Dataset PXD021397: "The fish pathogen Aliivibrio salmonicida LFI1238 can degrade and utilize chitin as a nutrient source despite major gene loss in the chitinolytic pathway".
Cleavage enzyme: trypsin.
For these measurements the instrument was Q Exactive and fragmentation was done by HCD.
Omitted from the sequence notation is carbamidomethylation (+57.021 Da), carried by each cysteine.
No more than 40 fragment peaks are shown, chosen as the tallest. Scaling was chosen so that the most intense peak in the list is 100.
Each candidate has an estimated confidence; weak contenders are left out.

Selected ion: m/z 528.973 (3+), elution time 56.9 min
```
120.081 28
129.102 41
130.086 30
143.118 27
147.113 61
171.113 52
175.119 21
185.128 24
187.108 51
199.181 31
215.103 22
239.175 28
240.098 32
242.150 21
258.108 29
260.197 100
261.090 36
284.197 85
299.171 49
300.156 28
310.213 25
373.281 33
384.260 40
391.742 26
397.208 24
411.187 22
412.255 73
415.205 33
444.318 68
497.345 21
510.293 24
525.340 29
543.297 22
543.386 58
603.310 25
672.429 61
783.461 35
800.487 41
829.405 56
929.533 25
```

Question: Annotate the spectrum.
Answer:
mz,ion
147.113,y1
260.197,y2
373.281,y3
444.318,y4
543.386,y5
672.429,y6
800.487,y7
929.533,y8
171.113,b2
284.197,b3
525.340,b6
129.102,y1-H2O
130.086,y1-NH3
783.461,y7-NH3
391.742,y7-H2O++
143.118,a2
497.345,a6
185.128,int. AI
240.098,int. EQ-H2O
242.150,int. IGA
258.108,int. EQ
261.090,int. ME
300.156,int. EVA

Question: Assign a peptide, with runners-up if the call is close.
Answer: IGIIGAMEQEVAILK
Probability: 99%
Could also be: none

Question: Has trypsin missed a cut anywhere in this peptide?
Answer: It has none.

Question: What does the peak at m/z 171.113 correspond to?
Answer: m/z 171.113 is assigned as b2, that is, the first 2 residues (IG), charge 1+.

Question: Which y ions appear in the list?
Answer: y1, y2, y3, y4, y5, y6, y7 and y8.

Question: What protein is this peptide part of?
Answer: 5'-methylthioadenosine/S-adenosylhomocysteine nucleosidase (mtnN, B6EKZ7), residues 3 to 17.